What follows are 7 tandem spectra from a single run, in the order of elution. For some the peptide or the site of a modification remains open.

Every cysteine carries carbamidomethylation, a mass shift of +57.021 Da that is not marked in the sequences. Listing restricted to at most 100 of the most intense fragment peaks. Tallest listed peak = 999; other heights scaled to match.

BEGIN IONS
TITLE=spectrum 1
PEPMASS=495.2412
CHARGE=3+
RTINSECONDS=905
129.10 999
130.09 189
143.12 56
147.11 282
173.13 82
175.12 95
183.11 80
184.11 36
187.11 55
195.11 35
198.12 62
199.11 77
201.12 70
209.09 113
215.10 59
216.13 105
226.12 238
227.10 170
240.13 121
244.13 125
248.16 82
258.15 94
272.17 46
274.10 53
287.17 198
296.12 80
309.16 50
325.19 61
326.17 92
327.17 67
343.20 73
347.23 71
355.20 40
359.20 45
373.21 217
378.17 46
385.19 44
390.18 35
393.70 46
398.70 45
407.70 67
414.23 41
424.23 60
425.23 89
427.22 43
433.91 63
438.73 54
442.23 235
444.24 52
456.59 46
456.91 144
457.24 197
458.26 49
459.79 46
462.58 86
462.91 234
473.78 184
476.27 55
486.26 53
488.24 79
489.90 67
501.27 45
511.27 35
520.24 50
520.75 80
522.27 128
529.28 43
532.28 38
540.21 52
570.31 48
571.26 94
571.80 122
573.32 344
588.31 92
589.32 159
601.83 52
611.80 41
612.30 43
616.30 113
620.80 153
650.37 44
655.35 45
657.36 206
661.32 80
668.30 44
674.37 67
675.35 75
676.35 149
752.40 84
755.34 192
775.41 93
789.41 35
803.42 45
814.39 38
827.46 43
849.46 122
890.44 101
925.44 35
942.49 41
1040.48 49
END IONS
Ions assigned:
147.11: y1 +K
373.21: y3 +PE
187.11: y3^2
540.21: y4 +S[+79.9663]
668.30: y5 +K
755.34: y6 +S
378.17: y6^2
925.44: y8 +GI
1040.48: y9 +D
520.75: y9^2
571.26: y10^2 +T
620.80: y11^2 +V
244.13: b2 +DK
343.20: b3 +V
444.24: b4 +T
616.30: b6 +DG
129.10: y1-H2O
130.09: y1-NH3
258.15: y2-H2O
355.20: y3-H2O
442.23: y4-H3PO4
657.36: y6-H3PO4
827.46: y8-H3PO4
414.23: y8-H3PO4^2
942.49: y9-H3PO4
522.27: y10-H3PO4^2
571.80: y11-H3PO4^2
611.80: y11-H2O^2
226.12: b2-H2O
227.10: b2-NH3
325.19: b3-H2O
326.17: b3-NH3
427.22: b4-NH3
216.13: a2
462.58: precursor-H3PO4^3
274.10: int(TDG)
612.30: y11-H2O^2 isotope
Potential peptides:
#1 DKVTDGISKS[+79.9663]PEK	99%

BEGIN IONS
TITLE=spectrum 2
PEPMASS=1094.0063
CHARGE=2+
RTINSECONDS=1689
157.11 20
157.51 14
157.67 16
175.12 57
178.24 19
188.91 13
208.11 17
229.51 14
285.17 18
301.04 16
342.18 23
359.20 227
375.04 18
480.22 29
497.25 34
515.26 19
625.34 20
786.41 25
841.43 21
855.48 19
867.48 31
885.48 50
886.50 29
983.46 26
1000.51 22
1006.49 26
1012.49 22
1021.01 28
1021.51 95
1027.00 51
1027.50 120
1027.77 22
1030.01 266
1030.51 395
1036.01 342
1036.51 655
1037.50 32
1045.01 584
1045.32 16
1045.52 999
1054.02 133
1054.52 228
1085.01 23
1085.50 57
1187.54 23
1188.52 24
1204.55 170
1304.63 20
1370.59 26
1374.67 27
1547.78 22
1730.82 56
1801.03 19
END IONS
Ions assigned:
175.12: y1 +R
359.20: y3 +PS
983.46: y9
285.17: b2 +RQ
1204.55: b11
1374.67: b13 +VA
157.11: y1-H2O
342.18: y3-NH3
515.26: y5-H3PO4
786.41: y8-H3PO4
885.48: y9-H3PO4
1000.51: y10-H3PO4
1187.54: b11-NH3
1730.82: b17-H3PO4
1045.01: precursor-H3PO4^2
1085.01: precursor-H2O^2
1085.50: precursor-NH3^2
1045.52: precursor-H3PO4^2 isotope
Potential peptides:
#1 RQSSVTSQSQDVASLSS[+79.9663]PSR	75%
#2 RQSSVTSQSQDVASLS[+79.9663]SPSR	10%
#3 other	15%
The peaks do not settle the modification site.

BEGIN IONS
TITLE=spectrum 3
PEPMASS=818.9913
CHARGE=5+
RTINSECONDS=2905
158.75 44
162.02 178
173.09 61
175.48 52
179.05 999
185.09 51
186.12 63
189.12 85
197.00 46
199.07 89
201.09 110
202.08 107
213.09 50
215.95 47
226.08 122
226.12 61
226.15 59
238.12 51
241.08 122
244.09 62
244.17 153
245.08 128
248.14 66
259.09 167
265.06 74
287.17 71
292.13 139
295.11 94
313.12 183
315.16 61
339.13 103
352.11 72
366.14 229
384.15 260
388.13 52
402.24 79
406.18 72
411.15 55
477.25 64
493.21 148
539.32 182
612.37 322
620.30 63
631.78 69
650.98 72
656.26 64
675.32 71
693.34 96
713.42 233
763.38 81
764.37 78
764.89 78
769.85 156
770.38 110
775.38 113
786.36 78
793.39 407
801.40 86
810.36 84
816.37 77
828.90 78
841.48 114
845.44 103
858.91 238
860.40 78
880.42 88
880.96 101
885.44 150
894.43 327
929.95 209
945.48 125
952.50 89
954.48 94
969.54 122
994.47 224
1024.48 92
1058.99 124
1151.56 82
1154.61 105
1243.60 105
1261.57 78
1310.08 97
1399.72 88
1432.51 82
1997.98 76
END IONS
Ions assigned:
244.17: y2 +PK
402.24: y4 +GT
612.37: y6 +PL
713.42: y7 +T
841.48: y8 +Q
969.54: y9 +Q
1154.61: y11 +NA
244.09: b2 +EN
226.15: y2-H2O
952.50: y9-NH3
226.08: b2-H2O
313.12: b3-H2O
384.15: b4-H2O
Potential peptides:
#1 ENSAAPS[+79.9663]PGRPQSAS[+79.9663]PAKEEQKSETLVNAQQTPLGTPK	25%
#2 ENSAAPS[+79.9663]PGRPQS[+79.9663]ASPAKEEQKSETLVNAQQTPLGTPK	5%
#3 other	70%
The peaks do not settle the modification site.

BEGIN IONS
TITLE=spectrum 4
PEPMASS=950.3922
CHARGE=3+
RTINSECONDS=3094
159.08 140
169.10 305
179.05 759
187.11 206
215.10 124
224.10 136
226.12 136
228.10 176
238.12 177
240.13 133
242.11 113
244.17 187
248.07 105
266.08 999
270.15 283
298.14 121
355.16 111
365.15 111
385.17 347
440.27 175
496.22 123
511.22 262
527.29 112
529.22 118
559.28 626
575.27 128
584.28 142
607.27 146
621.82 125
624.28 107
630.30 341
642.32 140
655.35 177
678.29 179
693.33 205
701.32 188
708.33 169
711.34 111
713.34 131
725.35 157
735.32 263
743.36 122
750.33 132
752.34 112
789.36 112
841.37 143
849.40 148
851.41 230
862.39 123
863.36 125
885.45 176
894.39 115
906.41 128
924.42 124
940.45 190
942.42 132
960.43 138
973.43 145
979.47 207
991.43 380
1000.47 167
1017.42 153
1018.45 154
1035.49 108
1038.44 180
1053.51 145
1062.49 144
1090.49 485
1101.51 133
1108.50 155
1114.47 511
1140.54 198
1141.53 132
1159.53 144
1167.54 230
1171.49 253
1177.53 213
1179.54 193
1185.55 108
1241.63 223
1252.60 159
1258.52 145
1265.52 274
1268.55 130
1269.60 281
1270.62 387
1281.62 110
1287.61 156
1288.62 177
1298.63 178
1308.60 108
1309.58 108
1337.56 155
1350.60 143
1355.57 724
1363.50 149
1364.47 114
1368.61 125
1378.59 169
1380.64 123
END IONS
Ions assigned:
179.05: y1 +C
266.08: y2 +S
365.15: y3 +V
1017.42: y9
1114.47: y10 +P
1171.49: y11 +G
1258.52: y12 +S
1355.57: y13 +P
678.29: y13^2
248.07: y2-H2O
1337.56: y13-H2O
440.27: b4-H3PO4
527.29: b5-H3PO4
607.27: b5-H2O
655.35: b6-H3PO4
735.32: b6-H2O
1038.44: b9-H3PO4
1363.50: b12-H2O
1364.47: b12-NH3
224.10: int(PSG-H2O)
242.11: int(PSG)
Potential peptides:
#1 S[+79.9663]RTLSQS[+79.9663]SESGTLPSGPPGHTMEVSC	30%
#2 S[+79.9663]RTLSQSS[+79.9663]ESGTLPSGPPGHTMEVSC	15%
#3 SRT[+79.9663]LSQS[+79.9663]SESGTLPSGPPGHTMEVSC	10%
#4 S[+79.9663]RTLS[+79.9663]QSSESGTLPSGPPGHTMEVSC	10%
#5 other	35%
The peaks do not settle the modification site.

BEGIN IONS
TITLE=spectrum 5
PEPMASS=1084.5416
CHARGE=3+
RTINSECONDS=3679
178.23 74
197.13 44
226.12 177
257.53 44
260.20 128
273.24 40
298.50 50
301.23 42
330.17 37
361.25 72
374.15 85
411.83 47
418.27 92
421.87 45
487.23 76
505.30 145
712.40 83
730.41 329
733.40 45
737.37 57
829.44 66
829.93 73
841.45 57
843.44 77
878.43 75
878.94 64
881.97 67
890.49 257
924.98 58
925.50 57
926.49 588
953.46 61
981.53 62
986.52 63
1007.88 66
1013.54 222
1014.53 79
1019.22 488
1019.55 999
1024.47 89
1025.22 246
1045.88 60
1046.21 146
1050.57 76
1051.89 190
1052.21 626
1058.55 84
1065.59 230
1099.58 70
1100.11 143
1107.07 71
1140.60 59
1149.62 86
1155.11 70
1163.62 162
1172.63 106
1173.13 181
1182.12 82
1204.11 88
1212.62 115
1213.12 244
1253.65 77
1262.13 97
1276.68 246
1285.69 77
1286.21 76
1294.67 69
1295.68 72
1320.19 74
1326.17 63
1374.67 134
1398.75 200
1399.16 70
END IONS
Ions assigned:
260.20: y2 +LK
361.25: y3 +T
418.27: y4 +G
505.30: y5 +S
730.41: y7 +PQ
986.52: y9 +QQ
1398.75: y13
890.49: y16^2 +PQR
374.15: b3 +MNQ
487.23: b4 +L
843.44: b7 +LSR
1024.47: b8 +T[+79.9663]
712.40: y7-H2O
841.45: y8-NH3
881.97: y16-NH3^2
924.98: y17-H3PO4^2
981.53: y18-H3PO4^2
1065.59: y20-H3PO4^2
926.49: b8-H3PO4
1374.67: b12-H3PO4
878.43: b15-H3PO4^2
1212.62: b21-H3PO4^2
1051.89: precursor-H3PO4^3
1213.12: b21-H3PO4^2 isotope
Potential peptides:
#1 MNQLLSRT[+79.9663]PALS[+79.9663]PQRPLTTQQPQSGTLK	80%
#2 MNQLLS[+79.9663]RTPALS[+79.9663]PQRPLTTQQPQSGTLK	20%
The peaks do not settle the modification site.

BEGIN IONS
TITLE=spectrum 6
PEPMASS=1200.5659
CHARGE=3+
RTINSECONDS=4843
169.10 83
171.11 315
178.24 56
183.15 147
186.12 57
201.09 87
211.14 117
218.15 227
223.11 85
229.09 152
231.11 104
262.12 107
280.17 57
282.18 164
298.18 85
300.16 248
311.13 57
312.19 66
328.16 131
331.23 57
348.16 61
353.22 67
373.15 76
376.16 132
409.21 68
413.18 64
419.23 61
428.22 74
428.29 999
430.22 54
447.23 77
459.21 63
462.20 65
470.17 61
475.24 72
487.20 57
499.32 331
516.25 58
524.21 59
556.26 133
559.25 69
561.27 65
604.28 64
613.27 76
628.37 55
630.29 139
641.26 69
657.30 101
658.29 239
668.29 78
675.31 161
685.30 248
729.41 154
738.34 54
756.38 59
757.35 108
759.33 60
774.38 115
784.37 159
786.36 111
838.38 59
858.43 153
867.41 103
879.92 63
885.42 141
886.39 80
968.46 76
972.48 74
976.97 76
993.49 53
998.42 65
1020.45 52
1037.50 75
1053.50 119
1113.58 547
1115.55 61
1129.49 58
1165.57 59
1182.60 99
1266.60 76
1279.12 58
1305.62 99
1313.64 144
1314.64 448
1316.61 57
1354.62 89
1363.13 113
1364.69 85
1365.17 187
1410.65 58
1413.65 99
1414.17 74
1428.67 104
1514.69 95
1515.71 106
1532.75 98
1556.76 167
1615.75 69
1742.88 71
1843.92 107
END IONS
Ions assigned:
218.15: y2 +AK
331.23: y3 +L
428.29: y4 +P
499.32: y5 +A
628.37: y6 +E
729.41: y7 +T
1113.58: y11
1363.13: y25^2
1413.65: y26^2 +T
171.11: b2 +VA
300.16: b3 +E
561.27: b5 +FN
675.31: b6 +N
774.38: b7 +V
972.48: b9 +TP
1182.60: y12-H3PO4
1313.64: y13-H3PO4
1428.67: y14-H3PO4
1556.76: y15-H3PO4
1742.88: y17-H3PO4
1843.92: y18-H3PO4
1354.62: y25-NH3^2
657.30: b6-H2O
658.29: b6-NH3
756.38: b7-H2O
757.35: b7-NH3
169.10: int(AP)
183.15: int(PL-CO)
201.09: int(AE)
211.14: int(PL)
229.09: int(NN)
262.12: int(FN)
280.17: int(VTP-H2O)
282.18: int(APL)
298.18: int(VTP)
312.19: int(TPL)
328.16: int(NNV)
348.16: int(AEF)
353.22: int(APLA)
376.16: int(FNN)
459.21: int(LSEE)
462.20: int(AEFN)
487.20: int(EEEV)
556.26: int(PLSEE)
685.30: int(PLSEEE)
Potential peptides:
#1 VAEFNNVTPLSEEEVTSVKDMS[+79.9663]PSAETEAPLAK	99%

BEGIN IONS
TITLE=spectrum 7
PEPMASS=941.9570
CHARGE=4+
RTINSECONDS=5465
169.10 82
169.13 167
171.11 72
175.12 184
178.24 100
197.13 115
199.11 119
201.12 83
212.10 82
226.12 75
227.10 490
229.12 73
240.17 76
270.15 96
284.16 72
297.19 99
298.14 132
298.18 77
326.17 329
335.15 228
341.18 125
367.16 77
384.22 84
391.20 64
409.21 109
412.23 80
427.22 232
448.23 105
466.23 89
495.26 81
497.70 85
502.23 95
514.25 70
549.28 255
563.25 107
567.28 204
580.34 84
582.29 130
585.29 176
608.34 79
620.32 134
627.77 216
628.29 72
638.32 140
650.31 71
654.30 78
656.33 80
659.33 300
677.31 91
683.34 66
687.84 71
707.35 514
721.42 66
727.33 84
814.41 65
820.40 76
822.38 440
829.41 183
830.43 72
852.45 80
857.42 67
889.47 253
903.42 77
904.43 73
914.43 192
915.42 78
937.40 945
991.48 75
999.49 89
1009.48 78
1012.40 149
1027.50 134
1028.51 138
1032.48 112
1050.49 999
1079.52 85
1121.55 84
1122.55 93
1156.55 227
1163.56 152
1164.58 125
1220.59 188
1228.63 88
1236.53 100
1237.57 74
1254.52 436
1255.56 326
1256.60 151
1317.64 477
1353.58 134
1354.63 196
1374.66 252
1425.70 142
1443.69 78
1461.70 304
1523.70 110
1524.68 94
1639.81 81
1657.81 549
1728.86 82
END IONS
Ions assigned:
175.12: y1 +R
335.15: y2 +C
448.23: y3 +I
549.28: y4 +T
620.32: y5 +A
707.35: y6 +S
822.38: y7 +D
937.40: y8 +D
1050.49: y9 +L
1163.56: y10 +I
582.29: y10^2
1220.59: y11 +G
1317.64: y12 +P
659.33: y12^2
1374.66: y13 +G
687.84: y13^2
1461.70: y14 +S
1657.81: y16 +PV
829.41: y16^2
1728.86: y17 +A
1121.55: y22^2
1012.40: b11
1254.52: b13 +LE
1353.58: b14 +V
1523.70: b16 +VA
1032.48: y9-H2O
650.31: y12-H2O^2
1443.69: y14-H2O
1639.81: y16-H2O
820.40: y16-H2O^2
999.49: y20-H2O^2
495.26: b6-H3PO4
683.34: b8-H3PO4
914.43: b11-H3PO4
1027.50: b12-H3PO4
1156.55: b13-H3PO4
1236.53: b13-H2O
1425.70: b16-H3PO4
169.10: int(AP)
169.13: int(PV-CO)
171.11: int(GL)
197.13: int(PV)
199.11: int(PE-CO)
201.12: int(VT)
212.10: int(GPG)
227.10: int(PE)
229.12: int(EV)
284.16: int(PVS)
298.14: int(APE)
326.17: int(PEV)
341.18: int(PVSG)
427.22: int(PEVT)
514.25: int(PEVTS)
585.29: int(PEVTSA)
1028.51: b12-H3PO4 isotope
Potential peptides:
#1 LAS[+79.9663]PSGSTSSGLEVVAPEVTSAPVSGPGILDDSATICR	45%
#2 LASPS[+79.9663]GSTSSGLEVVAPEVTSAPVSGPGILDDSATICR	20%
#3 LASPSGSTSS[+79.9663]GLEVVAPEVTSAPVSGPGILDDSATICR	10%
#4 LASPSGS[+79.9663]TSSGLEVVAPEVTSAPVSGPGILDDSATICR	10%
#5 other	15%
The peaks do not settle the modification site.

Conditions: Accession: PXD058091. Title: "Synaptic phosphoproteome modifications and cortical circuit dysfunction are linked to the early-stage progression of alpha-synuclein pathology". The sample under study is from Mus musculus. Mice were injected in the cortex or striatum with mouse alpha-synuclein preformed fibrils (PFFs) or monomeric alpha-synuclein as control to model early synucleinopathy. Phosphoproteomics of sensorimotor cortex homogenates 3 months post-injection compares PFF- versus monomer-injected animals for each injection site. Enzymatic digestion was performed using trypsin. Instrument: Orbitrap Fusion Lumos (fragmentation by HCD).